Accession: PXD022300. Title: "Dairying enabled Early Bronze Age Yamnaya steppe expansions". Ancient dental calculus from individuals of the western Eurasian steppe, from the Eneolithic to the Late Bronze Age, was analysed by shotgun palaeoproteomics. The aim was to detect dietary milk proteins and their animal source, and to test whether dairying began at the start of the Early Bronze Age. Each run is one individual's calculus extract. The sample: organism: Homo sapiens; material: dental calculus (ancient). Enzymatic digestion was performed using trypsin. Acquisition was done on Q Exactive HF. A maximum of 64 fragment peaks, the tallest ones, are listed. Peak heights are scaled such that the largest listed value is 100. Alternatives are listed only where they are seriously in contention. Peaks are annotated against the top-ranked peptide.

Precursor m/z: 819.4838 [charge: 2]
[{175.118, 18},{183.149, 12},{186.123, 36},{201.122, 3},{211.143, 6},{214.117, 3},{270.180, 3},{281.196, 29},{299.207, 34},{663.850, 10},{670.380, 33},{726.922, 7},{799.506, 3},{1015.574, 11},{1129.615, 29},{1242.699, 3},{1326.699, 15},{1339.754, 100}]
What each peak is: 175.118 y1 +R; 799.506 y7; 1015.574 y9 +SE; 1129.615 y10 +N; 1242.699 y11 +I; 1339.754 y12 +P; 670.380 y12 2+; 726.922 y13 2+ +L; 186.123 b2 +GK; 299.207 b3 +L; 281.196 b3-H2O; 183.149 int(LP-CO); 211.143 int(LP)
Candidates, best first:
1. GKLPINSEVEILGIR, probability 0.80
2. GKLPLNSEVEILGIR, probability 0.20
Precursor neutral mass: 1636.953 Da